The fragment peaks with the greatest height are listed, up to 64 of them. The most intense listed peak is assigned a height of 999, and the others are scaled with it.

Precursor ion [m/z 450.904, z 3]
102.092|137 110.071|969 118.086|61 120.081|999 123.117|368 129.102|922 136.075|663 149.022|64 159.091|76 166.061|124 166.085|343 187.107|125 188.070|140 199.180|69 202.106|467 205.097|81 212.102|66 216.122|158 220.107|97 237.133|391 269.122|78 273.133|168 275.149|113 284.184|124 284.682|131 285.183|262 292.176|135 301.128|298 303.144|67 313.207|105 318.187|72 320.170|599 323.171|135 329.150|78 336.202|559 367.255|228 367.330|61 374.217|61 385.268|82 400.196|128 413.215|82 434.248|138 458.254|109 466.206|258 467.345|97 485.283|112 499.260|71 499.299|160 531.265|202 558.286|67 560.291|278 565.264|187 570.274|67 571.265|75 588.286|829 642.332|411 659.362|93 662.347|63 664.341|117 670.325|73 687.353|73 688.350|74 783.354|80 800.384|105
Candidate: RYPNGVVVHYF (firm)
Mods: none
Molecular formula: C65H91N17O15
Bond coverage: 7 of 10
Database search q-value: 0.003
Protein match: Vam6/Vps39-like protein (VPS39, Q96JC1)
Neutral mass: 1349.690 Da
Fragment ions:
166.085	y1 +F
329.150	y2 +Y
466.206	y3 +H
664.341	y5 +VV
320.170	b2 +RY
531.265	b4 +PN
588.286	b5 +G
687.353	b6 +V
303.144	b2-NH3
400.196	b3-NH3
570.274	b5-H2O
571.265	b5-NH3
670.325	b6-NH3
292.176	a2
560.291	a5
659.362	a6
212.102	PN internal
237.133	VH internal
269.122	PNG internal
273.133	HY-CO internal
301.128	HY internal
336.202	VVH internal
499.260	VVHY internal
110.071	immonium H
120.081	immonium F
136.075	immonium Y

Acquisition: Sampled organism(s): Homo sapiens. Immunopeptidomics study profiling the HLA class I ligandome (peptides presented by HLA class I) of the colorectal cancer cell line HCT15 carrying beta-2-microglobulin (HCT15/b2m). HLA class I complexes were immunoprecipitated with the W6/32 antibody and the eluted peptides analysed by LC-MS/MS; a single run is deposited. Data were acquired on peptides that had not been treated with a protease. Spectra from Q Exactive.